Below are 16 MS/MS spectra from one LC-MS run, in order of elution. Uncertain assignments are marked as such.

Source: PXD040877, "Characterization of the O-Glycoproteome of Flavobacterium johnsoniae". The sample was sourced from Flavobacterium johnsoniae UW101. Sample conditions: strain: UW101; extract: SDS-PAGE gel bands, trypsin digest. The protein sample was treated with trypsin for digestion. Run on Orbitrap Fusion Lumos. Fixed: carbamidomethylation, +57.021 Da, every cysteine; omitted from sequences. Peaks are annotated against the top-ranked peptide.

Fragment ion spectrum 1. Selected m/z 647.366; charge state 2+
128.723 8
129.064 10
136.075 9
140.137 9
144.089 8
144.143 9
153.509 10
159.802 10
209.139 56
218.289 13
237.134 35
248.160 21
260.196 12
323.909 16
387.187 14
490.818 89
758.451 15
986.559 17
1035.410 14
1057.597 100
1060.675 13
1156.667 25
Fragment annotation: 758.451 y7, 986.559 y9 +EV, 1057.597 y10 +A, 1156.667 y11 +V, 237.134 b2 +HV, 209.139 a2, 387.187 int(AEVS)
Top candidate: HVAEVSISAKPR
Confidence: probable, 90%
Mods: none
Molecular formula: C56H96N18O17
Theoretical neutral mass: 1292.7201 Da

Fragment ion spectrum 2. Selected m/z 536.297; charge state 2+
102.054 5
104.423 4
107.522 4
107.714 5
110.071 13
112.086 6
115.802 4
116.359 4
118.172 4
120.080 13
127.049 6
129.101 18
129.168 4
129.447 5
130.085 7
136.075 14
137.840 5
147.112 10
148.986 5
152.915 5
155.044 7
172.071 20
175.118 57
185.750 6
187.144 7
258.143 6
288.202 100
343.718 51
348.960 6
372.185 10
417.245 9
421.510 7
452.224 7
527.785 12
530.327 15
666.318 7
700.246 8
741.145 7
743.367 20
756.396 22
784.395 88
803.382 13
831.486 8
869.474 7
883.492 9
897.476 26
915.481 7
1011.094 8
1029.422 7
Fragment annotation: 175.118 y1 +R, 288.202 y2 +L, 417.245 y3 +E, 530.327 y4 +I, 343.718 y5++ +R, 172.071 b2 +GN, 784.395 b7, 897.476 b8 +L, 883.492 y7-NH3, 155.044 b2-NH3, 756.396 a7, 869.474 a8, 527.785 parent-NH3++, 102.054 immonium E, 112.086 immonium R-NH3
Top candidate: GNVDRIELR
Confidence: secure, 99%
Mods: none
Molecular formula: C44H78N16O15
Theoretical neutral mass: 1070.5833 Da

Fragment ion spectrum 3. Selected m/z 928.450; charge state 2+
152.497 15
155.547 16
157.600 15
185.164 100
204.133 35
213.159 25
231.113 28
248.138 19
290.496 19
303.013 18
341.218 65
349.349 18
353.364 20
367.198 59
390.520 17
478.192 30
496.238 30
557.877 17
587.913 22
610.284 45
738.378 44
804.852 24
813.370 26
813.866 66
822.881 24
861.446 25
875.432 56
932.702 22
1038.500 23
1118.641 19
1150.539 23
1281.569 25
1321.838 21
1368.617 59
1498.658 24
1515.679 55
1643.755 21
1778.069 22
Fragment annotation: 204.133 y2 +GK, 367.198 y3 +Y, 496.238 y4 +E, 610.284 y5 +N, 738.378 y6 +K, 875.432 y7 +H, 1038.500 y8 +Y, 1281.569 y10 +DQ, 1368.617 y11 +S, 1515.679 y12 +F, 1643.755 y13 +Q, 213.159 b2 +LV, 341.218 b3 +Q, 1498.658 y12-NH3, 813.370 y13-H2O++, 813.866 y13-NH3++, 185.164 a2, 478.192 int(QFSD)
Top candidate: LVQFSDQYHKNEYGK
Confidence: secure, 99%
Mods: none
Molecular formula: C84H122N22O26
Theoretical neutral mass: 1854.8901 Da

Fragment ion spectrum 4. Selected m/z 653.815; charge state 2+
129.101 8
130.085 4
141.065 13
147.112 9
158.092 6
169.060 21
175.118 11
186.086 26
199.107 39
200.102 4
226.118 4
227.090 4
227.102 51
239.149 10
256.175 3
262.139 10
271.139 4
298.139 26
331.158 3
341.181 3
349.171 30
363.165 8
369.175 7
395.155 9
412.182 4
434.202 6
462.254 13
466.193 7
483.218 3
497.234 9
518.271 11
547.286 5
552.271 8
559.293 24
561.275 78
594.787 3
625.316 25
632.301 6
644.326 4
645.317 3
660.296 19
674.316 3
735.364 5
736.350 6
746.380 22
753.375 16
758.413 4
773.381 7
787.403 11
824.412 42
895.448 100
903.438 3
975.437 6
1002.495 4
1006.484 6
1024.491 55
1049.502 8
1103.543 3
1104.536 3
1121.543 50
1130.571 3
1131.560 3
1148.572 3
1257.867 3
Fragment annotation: 147.112 y1 +K, 262.139 y2 +D, 349.171 y3 +S, 462.254 y4 +I, 625.316 y5 +Y, 753.375 y6 +Q, 824.412 y7 +A, 895.448 y8 +A, 1024.491 y9 +E, 1121.543 y10 +P, 561.275 y10++, 186.086 b2 +AN, 412.182 b4 +PE, 483.218 b5 +A, 129.101 y1-H2O, 130.085 y1-NH3, 331.158 y3-H2O, 735.364 y6-H2O, 736.350 y6-NH3, 1006.484 y9-H2O, 1103.543 y10-H2O, 552.271 y10-H2O++, 169.060 b2-NH3, 395.155 b4-NH3, 466.193 b5-NH3, 158.092 a2, 199.107 int(PE-CO), 200.102 int(AQ), 227.102 int(PE), 271.139 int(AAQ), 298.139 int(PEA), 363.165 int(AQY), 369.175 int(PEAA), 434.202 int(AAQY), 497.234 int(PEAAQ), 660.296 int(PEAAQY)
Top candidate: ANPEAAQYISDK
Confidence: secure, 99%
Mods: none
Molecular formula: C56H87N15O21
Theoretical neutral mass: 1305.6201 Da
Likely interfering peptide: VRFDLDQQQR (2+), giving 175.118 y1, 256.175 b2, 518.271 b4, 559.293 y4, 674.316 y5, 746.380 b6, 787.403 y6, 1002.495 b8, 1049.502 y8

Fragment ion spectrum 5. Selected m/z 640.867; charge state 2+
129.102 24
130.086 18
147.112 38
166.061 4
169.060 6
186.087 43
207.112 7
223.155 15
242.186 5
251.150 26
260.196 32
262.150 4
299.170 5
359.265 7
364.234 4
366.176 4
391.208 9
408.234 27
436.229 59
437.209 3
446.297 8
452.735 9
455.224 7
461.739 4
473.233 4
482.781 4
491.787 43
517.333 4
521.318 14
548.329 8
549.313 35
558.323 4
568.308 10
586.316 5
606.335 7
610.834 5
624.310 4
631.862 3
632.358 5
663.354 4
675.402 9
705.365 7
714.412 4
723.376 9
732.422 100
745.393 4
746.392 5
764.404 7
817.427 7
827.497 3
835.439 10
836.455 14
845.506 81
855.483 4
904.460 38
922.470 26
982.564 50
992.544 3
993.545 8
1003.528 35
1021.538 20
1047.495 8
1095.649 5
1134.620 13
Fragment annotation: 147.112 y1 +K, 260.196 y2 +I, 359.265 y3 +V, 446.297 y4 +S, 517.333 y5 +A, 675.402 y7 +GT, 732.422 y8 +G, 845.506 y9 +L, 982.564 y10 +H, 491.787 y10++, 1095.649 y11 +I, 548.329 y11++, 186.087 b2 +AN, 299.170 b3 +I, 436.229 b4 +H, 549.313 b5 +L, 606.335 b6 +G, 663.354 b7 +G, 764.404 b8 +T, 835.439 b9 +A, 922.470 b10 +S, 461.739 b10++, 1021.538 b11 +V, 1134.620 b12 +I, 129.102 y1-H2O, 130.086 y1-NH3, 242.186 y2-H2O, 714.412 y8-H2O, 827.497 y9-H2O, 482.781 y10-H2O++, 169.060 b2-NH3, 746.392 b8-H2O, 817.427 b9-H2O, 904.460 b10-H2O, 452.735 b10-H2O++, 1003.528 b11-H2O, 408.234 a4, 521.318 a5, 993.545 a11, 631.862 parent-H2O++, 632.358 parent-NH3++, 223.155 int(IH-CO), 251.150 int(IH), 364.234 int(IHL)
Top candidate: ANIHLGGTASVIK
Confidence: secure, 99%
Mods: none
Molecular formula: C56H97N17O17
Theoretical neutral mass: 1279.7248 Da

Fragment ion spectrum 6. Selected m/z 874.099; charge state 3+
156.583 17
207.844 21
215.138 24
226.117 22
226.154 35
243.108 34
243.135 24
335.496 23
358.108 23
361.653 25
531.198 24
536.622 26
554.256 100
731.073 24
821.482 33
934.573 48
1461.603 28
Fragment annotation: 243.108 y2 +HS, 554.256 y5 +PDV, 1461.603 y13, 243.135 b2 +IE, 934.573 b8, 215.138 a2, 226.117 int(QP), 226.154 int(KP)
Top candidate: IEKPKPIQPQSGYEDDIQPDVHS
Confidence: uncertain, 60%
Runners-up: another sequence or form - uncertain, 40%

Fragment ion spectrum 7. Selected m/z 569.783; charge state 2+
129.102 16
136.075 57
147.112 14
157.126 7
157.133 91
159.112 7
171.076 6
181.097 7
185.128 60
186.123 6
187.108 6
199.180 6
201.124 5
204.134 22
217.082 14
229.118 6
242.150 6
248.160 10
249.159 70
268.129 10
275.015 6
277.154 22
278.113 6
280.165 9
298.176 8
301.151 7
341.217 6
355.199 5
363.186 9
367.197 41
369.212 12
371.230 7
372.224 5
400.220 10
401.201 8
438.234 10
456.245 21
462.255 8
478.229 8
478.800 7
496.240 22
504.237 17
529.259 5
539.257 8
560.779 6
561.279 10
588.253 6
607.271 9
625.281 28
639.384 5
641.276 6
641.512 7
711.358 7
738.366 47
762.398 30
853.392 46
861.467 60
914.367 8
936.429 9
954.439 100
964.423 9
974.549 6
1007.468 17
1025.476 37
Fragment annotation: 147.112 y1 +K, 204.134 y2 +G, 367.197 y3 +Y, 496.240 y4 +E, 625.281 y5 +E, 738.366 y6 +L, 853.392 y7 +D, 954.439 y8 +T, 1025.476 y9 +A, 185.128 b2 +LA, 401.201 b4 +TD, 129.102 y1-H2O, 186.123 y2-H2O, 187.108 y2-NH3, 478.229 y4-H2O, 607.271 y5-H2O, 936.429 y8-H2O, 1007.468 y9-H2O, 504.237 y9-H2O++, 157.133 a2, 560.779 parent-H2O++, 201.124 int(DL-CO), 217.082 int(TD), 229.118 int(DL), 136.075 immonium Y
Top candidate: LATDLEEYGK
Confidence: secure, 99%
Mods: none
Molecular formula: C50H79N11O19
Theoretical neutral mass: 1137.5554 Da

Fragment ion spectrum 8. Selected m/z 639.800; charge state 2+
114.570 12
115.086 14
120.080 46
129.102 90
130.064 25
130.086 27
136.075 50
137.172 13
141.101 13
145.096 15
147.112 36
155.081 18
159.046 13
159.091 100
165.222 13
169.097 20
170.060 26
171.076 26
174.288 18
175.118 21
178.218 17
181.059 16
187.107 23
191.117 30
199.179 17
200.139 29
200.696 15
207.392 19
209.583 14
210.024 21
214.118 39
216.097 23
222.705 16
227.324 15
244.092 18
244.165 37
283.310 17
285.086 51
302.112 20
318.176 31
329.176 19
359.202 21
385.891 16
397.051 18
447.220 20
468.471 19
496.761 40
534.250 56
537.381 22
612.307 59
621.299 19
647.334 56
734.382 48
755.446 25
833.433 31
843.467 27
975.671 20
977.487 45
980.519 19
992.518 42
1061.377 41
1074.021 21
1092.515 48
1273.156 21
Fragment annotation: 147.112 y1 +K, 318.176 y3 +GN, 447.220 y4 +E, 534.250 y5 +S, 647.334 y6 +L, 833.433 y8 +SV, 977.487 y10 +GS, 1092.515 y11 +D, 302.112 b2 +WD, 129.102 y1-H2O, 130.086 y1-NH3, 159.091 immonium W
Top candidate: WDGSSVLSEGNK
Confidence: secure, 99%
Mods: none
Molecular formula: C54H83N15O21
Theoretical neutral mass: 1277.5888 Da

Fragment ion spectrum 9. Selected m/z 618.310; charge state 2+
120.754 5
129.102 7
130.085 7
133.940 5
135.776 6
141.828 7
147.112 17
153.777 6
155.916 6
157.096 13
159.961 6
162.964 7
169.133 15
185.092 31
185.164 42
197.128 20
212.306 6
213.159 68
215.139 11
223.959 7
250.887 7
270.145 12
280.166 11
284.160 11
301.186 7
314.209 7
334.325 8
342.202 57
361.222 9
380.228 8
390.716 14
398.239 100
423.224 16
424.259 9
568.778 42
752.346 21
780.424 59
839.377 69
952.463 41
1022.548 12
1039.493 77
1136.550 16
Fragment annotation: 147.112 y1 +K, 423.224 y3 +FE, 752.346 y6 +AEE, 839.377 y7 +S, 952.463 y8 +I, 1039.493 y9 +S, 1136.550 y10 +P, 568.778 y10++, 197.128 b2 +VP, 284.160 b3 +S, 129.102 y1-H2O, 130.085 y1-NH3, 169.133 a2
Top candidate: VPSISAEEFEK
Confidence: secure, 99%
Mods: none
Molecular formula: C55H86N12O20
Theoretical neutral mass: 1234.6081 Da

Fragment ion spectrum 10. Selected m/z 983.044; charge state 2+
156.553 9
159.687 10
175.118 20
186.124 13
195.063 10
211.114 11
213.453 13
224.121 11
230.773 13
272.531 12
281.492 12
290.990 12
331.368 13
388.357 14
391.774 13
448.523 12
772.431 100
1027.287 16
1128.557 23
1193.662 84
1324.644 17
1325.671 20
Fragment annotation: 175.118 y1 +R, 772.431 y8, 1128.557 y12, 1193.662 b12
Top candidate: VAGLNIIRPSGDPAAGSTIR
Confidence: uncertain, 60%
Runners-up: another sequence or form - uncertain, 40%

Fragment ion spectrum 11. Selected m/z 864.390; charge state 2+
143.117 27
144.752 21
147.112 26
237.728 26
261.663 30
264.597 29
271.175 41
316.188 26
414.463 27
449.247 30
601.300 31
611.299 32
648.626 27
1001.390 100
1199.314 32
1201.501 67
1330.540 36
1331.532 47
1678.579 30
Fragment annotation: 147.112 y1 +K, 611.299 y5, 1001.390 y8 +DCD, 1201.501 y10 +SI, 1330.540 y11 +E
Top candidate: VGAGLESIDCDYAETK
Confidence: probable, 90%
Mods: only the fixed ones
Molecular formula: C72H114N18O29S
Theoretical neutral mass: 1726.7720 Da

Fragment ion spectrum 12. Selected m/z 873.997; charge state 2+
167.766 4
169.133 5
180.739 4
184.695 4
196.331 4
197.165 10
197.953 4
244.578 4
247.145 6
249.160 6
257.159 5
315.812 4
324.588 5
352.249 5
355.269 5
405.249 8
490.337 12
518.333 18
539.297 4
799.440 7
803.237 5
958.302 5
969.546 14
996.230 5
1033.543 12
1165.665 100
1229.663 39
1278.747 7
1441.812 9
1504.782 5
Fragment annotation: 1033.543 y9, 1229.663 y11 +PV, 405.249 b3 +KLY, 518.333 b4 +L, 799.440 y7-CH4SO, 969.546 y9-CH4SO, 1165.665 y11-CH4SO, 1278.747 y12-CH4SO, 1441.812 y13-CH4SO, 490.337 a4
Top candidate: KLYLPVGITM[+15.9949]QLAQR
Confidence: uncertain, 60%
Runners-up: another sequence or form - uncertain, 40%

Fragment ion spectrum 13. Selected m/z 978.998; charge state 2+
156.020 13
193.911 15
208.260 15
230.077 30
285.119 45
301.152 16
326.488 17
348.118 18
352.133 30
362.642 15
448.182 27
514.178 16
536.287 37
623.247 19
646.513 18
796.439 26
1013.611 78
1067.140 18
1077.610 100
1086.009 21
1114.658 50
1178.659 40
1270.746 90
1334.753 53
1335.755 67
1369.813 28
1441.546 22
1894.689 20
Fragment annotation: 536.287 y4, 796.439 y6 +FI, 1077.610 y9 +PAL, 1178.659 y10 +T, 1334.753 y12 +GV, 230.077 b3 +GDG, 623.247 b6 +MYV, 1013.611 y9-CH4SO, 1114.658 y10-CH4SO, 1270.746 y12-CH4SO, 1369.813 y13-CH4SO, 352.133 int(GMY), 1335.755 y12 isotope
Top candidate: GDGMYVGVTPALFINM[+15.9949]KK
Confidence: probable, 90%
Mods: oxidation on M16
Molecular formula: C88H141N21O25S2
Theoretical neutral mass: 1955.9849 Da

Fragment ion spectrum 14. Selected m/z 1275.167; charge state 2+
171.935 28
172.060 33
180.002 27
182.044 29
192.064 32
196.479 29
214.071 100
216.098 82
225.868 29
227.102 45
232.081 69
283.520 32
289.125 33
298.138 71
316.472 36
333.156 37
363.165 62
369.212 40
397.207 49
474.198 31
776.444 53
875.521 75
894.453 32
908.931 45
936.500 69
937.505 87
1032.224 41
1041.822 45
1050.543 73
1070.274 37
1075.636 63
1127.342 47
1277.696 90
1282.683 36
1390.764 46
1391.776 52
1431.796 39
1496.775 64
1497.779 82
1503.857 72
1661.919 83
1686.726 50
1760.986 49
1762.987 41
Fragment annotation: 776.444 y7, 875.521 y8 +V, 1075.636 y10 +TV, 1277.696 y12 +SD, 1390.764 y13 +I, 1503.857 y14 +L, 1661.919 y16 +GT, 1760.986 y17 +V, 216.098 b2 +NT, 363.165 b3 +F, 474.198 b4-H2O, 298.138 int(PEA), 397.207 int(PEAV), 1391.776 y13 isotope
Top candidate: NTFEPEAVGTLISDTVVSKDTVVK
Confidence: probable, 90%
Mods: none
Molecular formula: C112H185N27O40
Theoretical neutral mass: 2548.3272 Da

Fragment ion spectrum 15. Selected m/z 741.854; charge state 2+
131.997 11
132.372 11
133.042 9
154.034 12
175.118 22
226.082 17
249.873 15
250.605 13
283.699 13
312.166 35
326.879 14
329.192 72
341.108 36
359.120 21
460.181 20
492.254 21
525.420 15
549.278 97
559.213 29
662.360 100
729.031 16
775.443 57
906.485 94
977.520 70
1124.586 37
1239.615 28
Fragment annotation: 175.118 y1 +R, 329.192 y3 +PG, 492.254 y4 +Y, 549.278 y5 +G, 662.360 y6 +L, 775.443 y7 +I, 906.485 y8 +M, 977.520 y9 +A, 1124.586 y10 +F, 1239.615 y11 +D, 359.120 b3 +END, 312.166 y3-NH3, 226.082 b2-H2O, 341.108 b3-H2O, 559.213 b5-H2O
Top candidate: ENDFAMILGYPGR
Confidence: secure, 99%
Mods: none
Molecular formula: C66H99N17O20S
Theoretical neutral mass: 1481.6973 Da

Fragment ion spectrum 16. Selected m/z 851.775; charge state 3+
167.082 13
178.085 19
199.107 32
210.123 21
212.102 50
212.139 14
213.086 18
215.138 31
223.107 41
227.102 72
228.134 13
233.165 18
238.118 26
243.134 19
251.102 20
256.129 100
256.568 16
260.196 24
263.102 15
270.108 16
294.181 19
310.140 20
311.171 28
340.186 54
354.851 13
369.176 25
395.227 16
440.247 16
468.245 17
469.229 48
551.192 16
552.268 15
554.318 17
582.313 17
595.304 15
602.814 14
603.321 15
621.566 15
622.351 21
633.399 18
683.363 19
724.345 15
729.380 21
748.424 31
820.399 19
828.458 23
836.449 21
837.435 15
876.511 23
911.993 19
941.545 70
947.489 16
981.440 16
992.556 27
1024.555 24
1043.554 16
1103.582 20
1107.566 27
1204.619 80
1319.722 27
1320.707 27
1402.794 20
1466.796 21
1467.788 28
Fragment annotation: 260.196 y2 +IK, 633.399 y5 +M[+15.9949]IL, 748.424 y6 +D, 1319.722 y11, 1466.796 y12 +F, 1024.555 y17++, 1103.582 y19++ +GT, 251.102 b2 +YS, 1402.794 y12-CH4SO, 992.556 y17-CH4SO++, 223.107 a2, 1467.788 y12 isotope
Top candidate: YSPGTPEIEIFTENVKDM[+15.9949]ILIK
Confidence: probable, 90%
Mods: oxidation on M18
Molecular formula: C116H185N25O37S
Theoretical neutral mass: 2552.3084 Da